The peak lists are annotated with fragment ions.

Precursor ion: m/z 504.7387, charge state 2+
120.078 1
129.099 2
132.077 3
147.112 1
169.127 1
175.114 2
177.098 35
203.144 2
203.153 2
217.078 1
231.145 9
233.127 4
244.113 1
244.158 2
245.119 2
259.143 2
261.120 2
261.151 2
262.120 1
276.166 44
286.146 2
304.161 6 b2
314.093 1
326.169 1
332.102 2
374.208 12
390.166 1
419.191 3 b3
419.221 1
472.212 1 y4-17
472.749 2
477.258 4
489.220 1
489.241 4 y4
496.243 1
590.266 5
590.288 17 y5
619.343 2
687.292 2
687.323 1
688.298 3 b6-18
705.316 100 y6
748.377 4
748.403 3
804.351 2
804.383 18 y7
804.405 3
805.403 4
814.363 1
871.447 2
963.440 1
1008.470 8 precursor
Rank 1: (cam)-FVDTDAQR, 85%
Chemical formula: C42H65N13O16 | Precursor error: -4.3 ppm | Backbone bonds with an ion: 4 of 7 | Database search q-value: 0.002 | Neutral mass: 1007.463 Da | Residues the ladder does not order: D5-R8

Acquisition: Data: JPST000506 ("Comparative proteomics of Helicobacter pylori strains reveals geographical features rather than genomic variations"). The sample: organism: Helicobacter pylori. Proteins were subjected to digestion with trypsin.